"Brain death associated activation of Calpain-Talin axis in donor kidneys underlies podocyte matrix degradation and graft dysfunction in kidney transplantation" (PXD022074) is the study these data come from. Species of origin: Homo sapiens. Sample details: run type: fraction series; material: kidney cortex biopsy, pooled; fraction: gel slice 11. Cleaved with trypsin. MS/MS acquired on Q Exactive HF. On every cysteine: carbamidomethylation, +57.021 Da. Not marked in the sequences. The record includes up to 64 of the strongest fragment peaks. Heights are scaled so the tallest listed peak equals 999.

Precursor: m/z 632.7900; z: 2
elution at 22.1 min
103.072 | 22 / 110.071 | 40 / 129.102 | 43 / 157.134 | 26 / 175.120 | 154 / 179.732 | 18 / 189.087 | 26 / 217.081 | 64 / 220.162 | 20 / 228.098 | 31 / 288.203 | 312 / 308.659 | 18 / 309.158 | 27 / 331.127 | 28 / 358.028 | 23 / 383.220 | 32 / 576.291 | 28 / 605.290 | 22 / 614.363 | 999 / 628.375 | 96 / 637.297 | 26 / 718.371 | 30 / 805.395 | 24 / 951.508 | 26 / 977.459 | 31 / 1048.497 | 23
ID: SENESLNQESK (90%)
Theoretical neutral mass: 1263.5579 Da
Matched intensity: 12%
Observed mass: 1263.565 Da
Assignments: 605.290 is y5; 718.371 is y6; 805.395 is y7; 1048.497 is y9; 217.081 is b2; 331.127 is b3; 129.102 is y1-H2O; 189.087 is a2